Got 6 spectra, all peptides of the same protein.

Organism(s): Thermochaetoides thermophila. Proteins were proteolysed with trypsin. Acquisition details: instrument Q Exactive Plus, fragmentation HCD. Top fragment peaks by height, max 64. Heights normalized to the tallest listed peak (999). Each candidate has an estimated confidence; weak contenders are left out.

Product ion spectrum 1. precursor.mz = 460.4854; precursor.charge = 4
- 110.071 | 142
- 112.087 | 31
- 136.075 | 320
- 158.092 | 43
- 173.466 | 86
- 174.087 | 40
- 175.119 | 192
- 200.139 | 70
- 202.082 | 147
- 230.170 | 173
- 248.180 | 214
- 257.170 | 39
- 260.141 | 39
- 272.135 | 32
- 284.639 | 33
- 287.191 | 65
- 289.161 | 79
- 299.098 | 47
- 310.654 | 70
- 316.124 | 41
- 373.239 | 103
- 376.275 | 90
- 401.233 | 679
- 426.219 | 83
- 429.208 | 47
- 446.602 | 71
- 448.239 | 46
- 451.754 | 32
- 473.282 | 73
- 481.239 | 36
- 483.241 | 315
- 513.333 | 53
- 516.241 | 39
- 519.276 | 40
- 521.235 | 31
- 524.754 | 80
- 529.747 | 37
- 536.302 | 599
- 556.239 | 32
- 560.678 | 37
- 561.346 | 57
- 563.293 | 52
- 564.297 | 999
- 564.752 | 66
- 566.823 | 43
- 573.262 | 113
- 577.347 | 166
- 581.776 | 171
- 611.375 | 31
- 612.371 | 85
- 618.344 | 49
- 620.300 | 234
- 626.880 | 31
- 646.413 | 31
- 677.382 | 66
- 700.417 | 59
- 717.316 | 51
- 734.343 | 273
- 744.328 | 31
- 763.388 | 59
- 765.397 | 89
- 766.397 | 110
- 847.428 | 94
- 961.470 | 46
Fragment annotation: 564.297 b3; 401.233 b2; 536.302 a3; 136.075 imm(Y); 483.241 y4; 734.343 y6; 620.300 y5; 175.119 y1; 230.170 intact tag; 581.776 y10^2+; 202.082 internal NS; 110.071 imm(H); 573.262 y10-NH3^2+; 373.239 a2; 847.428 y7; 426.219 y3; 524.754 y9^2+; 289.161 y2; 310.654 y5^2+; 677.382 b4; 287.191 b1; 717.316 y6-NH3; 429.208 internal INSN; 961.470 y8; 158.092 y1-NH3; 316.124 internal NSN; 174.087 internal NS-CO; 516.241 y9-NH3^2+; 481.239 y8^2+; 272.135 y2-NH3; 112.087 imm(R-NH3)
Candidate: [+229.1629]-GNYINSNLNHGHNR (99%)

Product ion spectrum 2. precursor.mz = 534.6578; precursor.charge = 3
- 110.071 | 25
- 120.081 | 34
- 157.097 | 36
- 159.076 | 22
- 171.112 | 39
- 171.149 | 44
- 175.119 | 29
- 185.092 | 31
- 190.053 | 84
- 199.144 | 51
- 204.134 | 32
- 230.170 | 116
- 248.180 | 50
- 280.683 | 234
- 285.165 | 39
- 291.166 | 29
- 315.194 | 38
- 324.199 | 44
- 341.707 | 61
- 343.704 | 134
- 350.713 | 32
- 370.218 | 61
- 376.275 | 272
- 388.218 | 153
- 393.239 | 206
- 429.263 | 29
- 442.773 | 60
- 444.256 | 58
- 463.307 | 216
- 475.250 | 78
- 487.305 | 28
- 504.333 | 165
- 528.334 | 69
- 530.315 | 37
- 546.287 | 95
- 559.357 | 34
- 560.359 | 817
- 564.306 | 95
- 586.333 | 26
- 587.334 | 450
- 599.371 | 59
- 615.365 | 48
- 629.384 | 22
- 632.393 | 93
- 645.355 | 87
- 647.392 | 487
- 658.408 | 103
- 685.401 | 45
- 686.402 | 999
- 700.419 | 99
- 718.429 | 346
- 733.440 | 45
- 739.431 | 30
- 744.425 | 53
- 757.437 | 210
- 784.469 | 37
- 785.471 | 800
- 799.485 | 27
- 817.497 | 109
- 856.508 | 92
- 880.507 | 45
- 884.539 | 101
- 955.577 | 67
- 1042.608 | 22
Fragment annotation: 686.402 b6; 560.359 y3; 785.471 b7; 647.392 y4; 587.334 b5; 718.429 y5; 376.275 y1; 280.683 y3^2+; 463.307 y2; 230.170 intact tag; 817.497 y6; 658.408 a6; 884.539 b8; 700.419 y5-H2O; 955.577 b9; 199.144 internal VV; 171.149 internal VV-CO; 324.199 y4^2+; 171.112 internal VA; 315.194 y4-H2O^2+; 530.315 b4; 157.097 internal GV; 350.713 y5-H2O^2+; 185.092 internal SP; 429.263 b3; 799.485 y6-H2O; 159.076 internal TG; 629.384 y4-H2O; 1042.608 b10
Candidate: [+229.1629]-GAATGVVVASPSK[+229.1629] (99%)

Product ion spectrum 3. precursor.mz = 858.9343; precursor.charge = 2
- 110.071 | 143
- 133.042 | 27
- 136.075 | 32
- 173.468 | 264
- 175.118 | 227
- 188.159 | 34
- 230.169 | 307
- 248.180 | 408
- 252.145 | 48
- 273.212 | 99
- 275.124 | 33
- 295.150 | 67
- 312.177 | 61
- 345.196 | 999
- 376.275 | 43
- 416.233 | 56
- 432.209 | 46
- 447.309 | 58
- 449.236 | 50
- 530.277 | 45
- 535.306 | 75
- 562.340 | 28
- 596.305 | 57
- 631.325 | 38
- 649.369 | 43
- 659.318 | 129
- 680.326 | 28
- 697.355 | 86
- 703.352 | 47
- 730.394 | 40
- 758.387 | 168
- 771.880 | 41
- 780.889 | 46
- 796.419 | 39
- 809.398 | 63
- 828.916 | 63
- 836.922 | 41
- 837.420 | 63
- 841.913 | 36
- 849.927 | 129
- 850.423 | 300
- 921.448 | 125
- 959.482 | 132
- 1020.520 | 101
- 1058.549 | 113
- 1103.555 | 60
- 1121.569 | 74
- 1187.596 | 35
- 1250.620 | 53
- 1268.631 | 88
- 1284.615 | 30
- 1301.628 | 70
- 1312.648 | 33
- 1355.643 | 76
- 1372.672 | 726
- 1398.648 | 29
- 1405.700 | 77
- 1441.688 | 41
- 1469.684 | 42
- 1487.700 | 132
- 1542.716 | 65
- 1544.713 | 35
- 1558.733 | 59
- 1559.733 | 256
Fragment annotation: 345.196 b1; 1372.672 y11; 230.169 intact tag; 850.423 parent-NH3^2+; 175.118 y1; 758.387 b5; 110.071 imm(H); 959.482 y7; 659.318 b4; 849.927 parent-H2O^2+; 921.448 b6; 1058.549 y8; 1020.520 b7; 1268.631 b9; 697.355 y5; 1405.700 b10; 1355.643 y11-NH3; 1121.569 b8; 1301.628 y10; 295.150 y2-NH3; 312.177 y2; 1103.555 b8-H2O; 596.305 y4; 416.233 b2; 1250.620 b9-H2O; 449.236 y3; 703.352 b10^2+; 432.209 y3-NH3; 530.277 b3; 771.880 b11^2+; 730.394 a5; 796.419 y6; 631.325 a4; 1187.596 y9; 275.124 internal HH; 136.075 imm(Y); 1284.615 y10-NH3; 680.326 y5-NH3
Candidate: [+229.1629]-N[+0.9840]ANEVYVTFHHR (99%)

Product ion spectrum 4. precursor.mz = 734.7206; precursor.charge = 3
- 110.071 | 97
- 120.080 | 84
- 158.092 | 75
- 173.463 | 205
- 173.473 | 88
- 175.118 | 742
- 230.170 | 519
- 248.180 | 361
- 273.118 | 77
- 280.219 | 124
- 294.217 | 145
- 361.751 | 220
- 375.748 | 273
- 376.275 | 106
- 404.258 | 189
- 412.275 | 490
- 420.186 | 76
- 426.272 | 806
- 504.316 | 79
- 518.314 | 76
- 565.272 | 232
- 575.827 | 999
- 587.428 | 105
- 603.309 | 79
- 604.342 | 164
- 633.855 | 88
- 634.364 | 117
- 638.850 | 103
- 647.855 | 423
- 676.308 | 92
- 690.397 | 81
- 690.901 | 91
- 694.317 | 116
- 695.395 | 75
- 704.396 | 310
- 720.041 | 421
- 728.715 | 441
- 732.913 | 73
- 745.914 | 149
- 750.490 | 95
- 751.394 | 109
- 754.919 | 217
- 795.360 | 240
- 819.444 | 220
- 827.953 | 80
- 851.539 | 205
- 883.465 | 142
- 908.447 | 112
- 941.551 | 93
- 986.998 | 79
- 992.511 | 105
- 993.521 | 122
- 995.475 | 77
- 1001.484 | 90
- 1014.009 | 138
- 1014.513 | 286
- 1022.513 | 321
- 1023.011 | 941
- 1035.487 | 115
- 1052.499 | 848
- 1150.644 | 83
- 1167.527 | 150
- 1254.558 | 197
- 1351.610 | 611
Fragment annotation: 575.827 b6^2+; 1052.499 y9; 426.272 b3^2+; 175.118 y1; 1351.610 y12; 230.170 intact tag; 728.715 parent-H2O^3+; 647.855 b8^2+; 704.396 b9^2+; 1014.513 b14^2+; 375.748 b2^2+; 795.360 y6; 565.272 y4; 819.444 b11^2+; 754.919 b10^2+; 851.539 b3; 1254.558 y11; 604.342 b7^2+; 1167.527 y10; 745.914 b10-H2O^2+; 294.217 b1^2+; 883.465 b12^2+; 694.317 y5; 908.447 y7; 587.428 b1; 638.850 b8-H2O^2+; 750.490 b2; 676.308 y12^2+; 120.080 imm(F); 1150.644 b6; 995.475 y8; 273.118 y2-NH3; 420.186 y3-NH3; 518.314 b5^2+; 158.092 y1-NH3; 695.395 b9-H2O^2+
Candidate: [+229.1629]-K[+229.1629]YTPSDGSLTEQFDR (99%)

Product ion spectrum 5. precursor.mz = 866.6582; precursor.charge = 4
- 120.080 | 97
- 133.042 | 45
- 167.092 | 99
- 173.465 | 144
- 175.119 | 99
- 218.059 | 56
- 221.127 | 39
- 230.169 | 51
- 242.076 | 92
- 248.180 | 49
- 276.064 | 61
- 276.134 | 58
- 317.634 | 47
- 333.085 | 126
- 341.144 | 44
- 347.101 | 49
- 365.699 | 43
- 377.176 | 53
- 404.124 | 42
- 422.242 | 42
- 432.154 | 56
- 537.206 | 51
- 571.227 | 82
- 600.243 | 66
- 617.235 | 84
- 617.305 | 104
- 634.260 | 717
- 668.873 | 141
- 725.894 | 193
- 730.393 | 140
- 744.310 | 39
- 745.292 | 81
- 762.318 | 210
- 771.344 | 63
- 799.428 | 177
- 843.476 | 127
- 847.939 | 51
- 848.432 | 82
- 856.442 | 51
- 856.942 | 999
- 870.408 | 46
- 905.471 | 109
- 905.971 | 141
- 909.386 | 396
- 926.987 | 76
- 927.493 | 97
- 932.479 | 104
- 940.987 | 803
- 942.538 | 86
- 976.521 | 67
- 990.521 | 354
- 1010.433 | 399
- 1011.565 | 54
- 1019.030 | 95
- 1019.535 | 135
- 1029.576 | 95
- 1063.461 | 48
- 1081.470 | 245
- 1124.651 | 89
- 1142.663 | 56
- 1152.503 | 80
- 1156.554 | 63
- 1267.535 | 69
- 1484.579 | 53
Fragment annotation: 856.942 b13^2+; 940.987 b15^2+; 634.260 y5; 1010.433 y8; 909.386 y7; 990.521 b16^2+; 1081.470 y9; 762.318 y6; 725.894 b11^2+; 799.428 b12^2+; 905.971 b14^2+ isotope; 668.873 b10^2+; 730.393 b5; 1019.535 b17^2+ isotope; 843.476 b6; 333.085 internal GC[+57.0215]D; 905.471 b14^2+; 932.479 b15-NH3^2+; 617.305 b4; 175.119 y1; 120.080 imm(F); 1019.030 b17^2+; 1029.576 b8; 1124.651 b9-H2O; 942.538 b7; 617.235 y5-NH3; 848.432 b13-NH3^2+; 571.227 internal H[+57.0215]NFD; 745.292 y6-NH3; 1152.503 y10; 1267.535 y11; 600.243 internal PAVGC[+57.0215]D; 1156.554 b19^2+; 276.064 internal C[+57.0215]D; 276.134 internal FQ; 1142.663 b9; 432.154 internal VGC[+57.0215]D; 218.059 internal GC[+57.0215]; 1011.565 b8-H2O; 377.176 y3; 1484.579 y13; 537.206 y4; 230.169 intact tag; 847.939 b13-H2O^2+; 347.101 internal C[+57.0215]DA; 1063.461 y9-H2O; 317.634 y5^2+; 133.042 imm(C(cam)); 404.124 internal GC[+57.0215]DA; 744.310 y6-H2O
Candidate: [+229.1629]-DANSILVSIH[+57.0215]NFDPAVGC[+57.0215]DAATFQPC[+57.0215]SDR (90%)

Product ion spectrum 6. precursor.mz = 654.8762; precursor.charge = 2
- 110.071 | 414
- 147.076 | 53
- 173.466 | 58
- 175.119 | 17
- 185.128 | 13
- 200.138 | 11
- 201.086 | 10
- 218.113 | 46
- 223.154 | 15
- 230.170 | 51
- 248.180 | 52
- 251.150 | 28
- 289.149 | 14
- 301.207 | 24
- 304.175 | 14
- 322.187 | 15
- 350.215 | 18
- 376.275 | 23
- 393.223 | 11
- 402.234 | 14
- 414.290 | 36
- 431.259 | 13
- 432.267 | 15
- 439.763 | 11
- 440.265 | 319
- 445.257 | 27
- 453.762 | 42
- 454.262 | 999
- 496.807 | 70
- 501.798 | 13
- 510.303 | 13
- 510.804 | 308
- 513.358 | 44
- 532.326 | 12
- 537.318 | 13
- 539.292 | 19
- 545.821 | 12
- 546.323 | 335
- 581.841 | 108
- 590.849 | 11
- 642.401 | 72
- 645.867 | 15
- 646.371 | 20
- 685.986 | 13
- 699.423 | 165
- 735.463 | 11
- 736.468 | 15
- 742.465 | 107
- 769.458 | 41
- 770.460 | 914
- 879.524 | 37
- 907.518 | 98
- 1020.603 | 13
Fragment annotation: 454.262 b7^2+; 770.460 b6; 110.071 imm(H); 546.323 b9^2+; 510.804 b8^2+; 699.423 b5; 581.841 b10^2+; 742.465 a6; 907.518 b7; 642.401 b4; 147.076 y1; 230.170 intact tag; 218.113 y2; 513.358 b3; 879.524 a7; 414.290 b2; 251.150 internal HL; 445.257 b7-H2O^2+; 301.207 b1; 646.371 parent-H2O^2+ isotope; 539.292 y5; 223.154 internal HL-CO; 322.187 internal AHL; 645.867 parent-H2O^2+; 402.234 y4; 289.149 y3; 537.318 b9-H2O^2+; 185.128 internal LA; 501.798 b8-H2O^2+; 1020.603 b8; 393.223 internal AHLA; 201.086 y2-NH3
Candidate: [+229.1629]-ALVEGAHLAAQ (99%)

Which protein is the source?
Glucoamylase (CTHT_0002240, G0RZA2, Chaetomium thermophilum).

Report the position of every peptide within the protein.
GAATGVVVASPSK (97-109), ALVEGAHLAAQ (262-272), GNYINSNLNHGHNR (299-312), DANSILVSIHNFDPAVGCDAATFQPCSDR (316-344), KYTPSDGSLTEQFDR (461-475), NANEVYVTFHHR (561-572).

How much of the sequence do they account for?
Of the 667 residues in the protein, the peptides cover 94, or 14%.